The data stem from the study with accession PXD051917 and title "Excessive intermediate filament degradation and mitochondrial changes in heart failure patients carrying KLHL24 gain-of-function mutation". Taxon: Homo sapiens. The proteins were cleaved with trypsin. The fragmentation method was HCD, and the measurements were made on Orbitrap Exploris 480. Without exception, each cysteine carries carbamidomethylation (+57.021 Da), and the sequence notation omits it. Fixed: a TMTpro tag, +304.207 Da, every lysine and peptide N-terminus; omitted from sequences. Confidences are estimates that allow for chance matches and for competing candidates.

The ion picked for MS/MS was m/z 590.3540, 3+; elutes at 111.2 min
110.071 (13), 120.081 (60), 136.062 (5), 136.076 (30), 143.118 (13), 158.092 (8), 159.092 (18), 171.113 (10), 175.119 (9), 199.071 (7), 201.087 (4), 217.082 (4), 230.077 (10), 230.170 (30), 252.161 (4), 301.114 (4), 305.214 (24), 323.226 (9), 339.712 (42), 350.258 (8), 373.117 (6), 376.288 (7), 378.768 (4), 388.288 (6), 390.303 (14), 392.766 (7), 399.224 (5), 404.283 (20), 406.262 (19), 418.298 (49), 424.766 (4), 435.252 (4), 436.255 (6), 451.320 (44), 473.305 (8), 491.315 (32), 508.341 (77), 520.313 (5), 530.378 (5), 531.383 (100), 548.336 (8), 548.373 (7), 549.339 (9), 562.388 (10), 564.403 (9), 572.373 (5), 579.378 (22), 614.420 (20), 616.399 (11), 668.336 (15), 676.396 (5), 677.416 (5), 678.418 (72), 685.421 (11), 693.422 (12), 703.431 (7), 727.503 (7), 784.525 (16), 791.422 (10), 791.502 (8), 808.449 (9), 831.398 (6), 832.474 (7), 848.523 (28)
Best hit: LLM[Oxidation]LGLDNAGK
Conf.: 99%
Other possibilities: none
Modified residues: oxidation on M3; Explained intensity: 56%; Cleavages seen: 10 of 10; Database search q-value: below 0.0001; Precursor neutral mass: 1768.040 Da; Order not fixed by the main ion series: none
Matched peaks:
110.071 13 ?
120.081 60 ?
136.062 5 ?
136.076 30 ?
143.118 13 int. LG-CO
158.092 8 ?
159.092 18 ?
171.113 10 int. LG
175.119 9 ?
199.071 7 ?
201.087 4 ?
217.082 4 ?
230.077 10 int. DN
230.170 30 ?
252.161 4 ?
301.114 4 int. DNA
305.214 24 whole tag
323.226 9 ?
339.712 42 ?
350.258 8 ?
373.117 6 ?
376.288 7 ?
378.768 4 ?
388.288 6 ?
390.303 14 a1
392.766 7 ?
399.224 5 int. LGLD
404.283 20 ?
406.262 19 ?
418.298 49 b1
424.766 4 ?
435.252 4 ?
436.255 6 ?
451.320 44 y1
473.305 8 ?
491.315 32 y2-NH3
508.341 77 y2
520.313 5 ?
530.378 5 ?
531.383 100 b2
548.336 8 ?
548.373 7 ?
549.339 9 ?
562.388 10 ?
564.403 9 ?
572.373 5 ?
579.378 22 y3
614.420 20 b3-CH4SO
616.399 11 ?
668.336 15 ?
676.396 5 ?
677.416 5 ?
678.418 72 b3
685.421 11 ?
693.422 12 y4
703.431 7 ?
727.503 7 b4-CH4SO
784.525 16 b5-CH4SO
791.422 10 y5-NH3
791.502 8 b4
808.449 9 y5
831.398 6 ?
832.474 7 ?
848.523 28 b5